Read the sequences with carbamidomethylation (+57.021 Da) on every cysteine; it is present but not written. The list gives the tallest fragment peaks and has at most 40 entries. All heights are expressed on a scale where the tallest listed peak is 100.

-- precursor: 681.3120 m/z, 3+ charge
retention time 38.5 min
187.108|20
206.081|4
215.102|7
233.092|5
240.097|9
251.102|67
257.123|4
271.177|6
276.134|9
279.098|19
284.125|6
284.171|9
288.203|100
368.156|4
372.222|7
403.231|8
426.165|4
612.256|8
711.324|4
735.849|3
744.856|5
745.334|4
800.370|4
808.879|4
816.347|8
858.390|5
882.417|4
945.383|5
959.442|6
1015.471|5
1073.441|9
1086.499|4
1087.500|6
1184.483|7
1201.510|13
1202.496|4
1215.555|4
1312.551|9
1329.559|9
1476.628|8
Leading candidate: DYFQQQEASAAREDDLR - 90%
Molecular formula: C85H128N26O33
Error: +0.2 ppm
Cleavages seen: 5 of 16
From protein: adenylate cyclase (LMXM_05_0050, E9AKA9)
Position in protein: 768-784
Organism: Leishmania mexicana
Residues whose order the peaks leave open: D1-Y2, Q5-D14, L16-R17
Fragment matches: 251.102 -> a2; 257.123 -> internal-QQ; 271.177 -> y2-NH3; 276.134 -> internal-FQ; 279.098 -> b2; 288.203 -> y2; 403.231 -> y3; 426.165 -> b3; 735.849 -> y13-H2O++; 744.856 -> y13++; 800.370 -> y14-NH3++; 808.879 -> y14++; 882.417 -> y15++; 1015.471 -> y9-NH3; 1215.555 -> y11-NH3

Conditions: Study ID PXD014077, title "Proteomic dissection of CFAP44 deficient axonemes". Sample origin: Leishmania mexicana MHOM/GT/2001/U1103. Recorded for this sample: strain: MHOM/GT/2001/U1103 Cas9 T7; material: flagellar skeletons (axonemes) of promastigotes; genotype: parental (Cas9 T7); extract: detergent- and salt-insoluble flagellar skeleton fraction. Cleaved with trypsin. Measured on Q Exactive (HCD).